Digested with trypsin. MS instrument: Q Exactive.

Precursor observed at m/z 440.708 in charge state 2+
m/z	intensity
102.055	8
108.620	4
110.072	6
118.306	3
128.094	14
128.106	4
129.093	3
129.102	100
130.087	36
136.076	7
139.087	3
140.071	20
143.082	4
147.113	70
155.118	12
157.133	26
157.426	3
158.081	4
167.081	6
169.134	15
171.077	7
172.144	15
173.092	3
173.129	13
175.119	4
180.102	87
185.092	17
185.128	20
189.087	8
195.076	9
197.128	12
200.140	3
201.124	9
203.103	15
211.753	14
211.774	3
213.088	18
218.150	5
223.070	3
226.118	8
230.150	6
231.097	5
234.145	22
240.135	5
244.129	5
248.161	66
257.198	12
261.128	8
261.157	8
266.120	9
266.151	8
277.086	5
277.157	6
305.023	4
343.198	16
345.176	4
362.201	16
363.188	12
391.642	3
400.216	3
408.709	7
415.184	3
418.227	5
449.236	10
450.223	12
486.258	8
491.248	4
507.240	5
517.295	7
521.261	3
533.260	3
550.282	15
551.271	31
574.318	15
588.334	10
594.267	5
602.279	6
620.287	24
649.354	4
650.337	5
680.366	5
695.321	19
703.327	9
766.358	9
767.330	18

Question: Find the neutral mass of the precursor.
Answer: (m/z − 1.00728) × 2 = 879.401 Da.

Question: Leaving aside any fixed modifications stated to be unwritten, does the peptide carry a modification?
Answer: Yes - oxidation on M2.

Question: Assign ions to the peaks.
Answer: [(147.113, "y1"), (261.157, "y2"), (362.201, "y3"), (491.248, "y4"), (620.287, "y5"), (767.330, "y6"), (261.128, "b2"), (129.102, "y1-H2O"), (130.087, "y1-NH3"), (244.129, "y2-NH3"), (345.176, "y3-NH3"), (602.279, "y5-H2O"), (703.327, "y6-CH4SO"), (197.128, "b2-CH4SO"), (408.709, "p-CH4SO++"), (102.055, "imm(E)")]

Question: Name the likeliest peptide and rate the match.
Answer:
1. LM[+15.9949]EETNK, probability 99%

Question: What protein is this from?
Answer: Uncharacterized acyl--CoA ligase YtcI (ytcI, C0SPB0), residues 48 to 54.